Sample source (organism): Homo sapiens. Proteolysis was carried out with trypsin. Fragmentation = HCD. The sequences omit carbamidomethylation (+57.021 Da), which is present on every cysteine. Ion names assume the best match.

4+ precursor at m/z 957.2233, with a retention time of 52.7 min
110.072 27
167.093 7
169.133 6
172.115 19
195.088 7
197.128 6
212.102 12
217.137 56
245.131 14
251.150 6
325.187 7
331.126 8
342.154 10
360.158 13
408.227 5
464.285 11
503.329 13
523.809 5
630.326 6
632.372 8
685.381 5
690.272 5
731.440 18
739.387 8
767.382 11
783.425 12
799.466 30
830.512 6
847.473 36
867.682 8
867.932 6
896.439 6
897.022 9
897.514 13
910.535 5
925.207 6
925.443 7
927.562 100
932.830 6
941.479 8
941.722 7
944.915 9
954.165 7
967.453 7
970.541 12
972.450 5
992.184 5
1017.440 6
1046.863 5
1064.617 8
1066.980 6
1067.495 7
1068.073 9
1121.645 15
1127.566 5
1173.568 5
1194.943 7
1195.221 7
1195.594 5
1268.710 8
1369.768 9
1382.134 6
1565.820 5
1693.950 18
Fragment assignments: 503.329 = y4 | 632.372 = y5 | 731.440 = y6 | 830.512 = y7 | 927.562 = y8 | 464.285 = y8++ | 1064.617 = y9 | 1121.645 = y10 | 1268.710 = y11 | 1369.768 = y12 | 685.381 = y12++ | 1693.950 = y15 | 847.473 = y15++ | 970.541 = y17++ | 954.165 = y25+++ | 245.131 = b2 | 360.158 = b3 | 690.272 = b7 | 1017.440 = b18++ | 1066.980 = b19++ | 910.535 = y8-NH3 | 523.809 = y9-H2O++ | 217.137 = a2 | 167.093 = int(GH-CO) | 169.133 = int(VP-CO) | 195.088 = int(GH) | 197.128 = int(VP) | 212.102 = int(PN) | 251.150 = int(LH) | 325.187 = int(PNI) | 331.126 = int(DSGA) | 342.154 = int(GHF) | 630.326 = int(PNITFG) | 110.072 = H immonium
Potential peptides:
- MLDSGADYLHLDVM[+15.9949]DGHFVPNITFGHPVVESLRK (fairly confident, 90%)
Mods: oxidation on M14
Formula: C171H261N45O51S2
Monoisotopic mass: 3824.8655 Da
Precursor error: -0.4 ppm
Intensity explained: 66%
Cleavages seen: 16 of 33
Precursor neutral mass: 3824.864 Da